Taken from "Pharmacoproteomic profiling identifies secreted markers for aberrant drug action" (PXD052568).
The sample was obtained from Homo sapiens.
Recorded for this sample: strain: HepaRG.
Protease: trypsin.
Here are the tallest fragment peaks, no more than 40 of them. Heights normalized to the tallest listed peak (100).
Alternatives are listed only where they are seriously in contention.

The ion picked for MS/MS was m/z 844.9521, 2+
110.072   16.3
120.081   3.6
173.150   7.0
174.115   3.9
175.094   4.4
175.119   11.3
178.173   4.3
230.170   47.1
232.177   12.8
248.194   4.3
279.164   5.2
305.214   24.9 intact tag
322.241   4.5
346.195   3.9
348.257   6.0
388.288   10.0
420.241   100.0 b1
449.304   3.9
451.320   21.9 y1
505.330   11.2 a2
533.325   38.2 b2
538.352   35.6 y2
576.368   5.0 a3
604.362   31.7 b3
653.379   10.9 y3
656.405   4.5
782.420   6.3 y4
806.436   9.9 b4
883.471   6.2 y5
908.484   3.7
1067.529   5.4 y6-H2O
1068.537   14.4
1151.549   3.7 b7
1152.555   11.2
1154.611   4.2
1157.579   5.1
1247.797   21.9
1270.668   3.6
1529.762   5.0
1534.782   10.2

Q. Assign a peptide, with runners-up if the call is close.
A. [TMTpro]-DIAW[Oxidation]TEDSK[TMTpro] [high, 90%]